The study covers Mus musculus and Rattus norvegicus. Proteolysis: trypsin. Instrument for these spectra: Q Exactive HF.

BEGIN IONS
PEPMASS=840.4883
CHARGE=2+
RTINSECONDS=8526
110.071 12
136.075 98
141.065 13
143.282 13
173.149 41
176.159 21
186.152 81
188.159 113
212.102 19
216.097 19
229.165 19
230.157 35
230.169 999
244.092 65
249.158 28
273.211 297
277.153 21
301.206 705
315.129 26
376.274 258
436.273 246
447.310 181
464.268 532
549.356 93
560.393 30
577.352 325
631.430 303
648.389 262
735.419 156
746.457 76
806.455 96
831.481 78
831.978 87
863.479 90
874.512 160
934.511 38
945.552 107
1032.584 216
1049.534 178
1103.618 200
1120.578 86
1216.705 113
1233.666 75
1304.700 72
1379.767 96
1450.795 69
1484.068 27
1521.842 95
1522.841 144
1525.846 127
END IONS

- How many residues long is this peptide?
  Residue count: 13.

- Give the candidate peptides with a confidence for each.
  1. (tmt)-AYIASAGADALAK(tmt): 99%

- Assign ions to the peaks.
  376.274 y1 | 447.310 y2 | 560.393 y3 | 631.430 y4 | 746.457 y5 | 874.512 y7 | 945.552 y8 | 1032.584 y9 | 1103.618 y10 | 1216.705 y11 | 1379.767 y12 | 301.206 b1 | 464.268 b2 | 577.352 b3 | 648.389 b4 | 735.419 b5 | 806.455 b6 | 863.479 b7 | 934.511 b8 | 1049.534 b9 | 1120.578 b10 | 1233.666 b11 | 1304.700 b12 | 273.211 a1 | 436.273 a2 | 549.356 a3 | 831.481 prec-H2O++ | 831.978 prec-NH3++ | 216.097 int(SAG) | 244.092 int(GAD) | 249.158 int(YI-CO) | 277.153 int(YI) | 315.129 int(AGAD) | 136.075 Y immonium | 230.169 whole tag

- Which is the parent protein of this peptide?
  Striatin-3 (Strn3, Q9ERG2, Mus musculus), residues 781 to 793 (other genes whose proteins hold it: 1).

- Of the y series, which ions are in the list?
  y1, y2, y3, y4, y5, y7, y8, y9, y10, y11 and y12.

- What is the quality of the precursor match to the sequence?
  Error -2.3 ppm vs. calculated m/z 840.4903.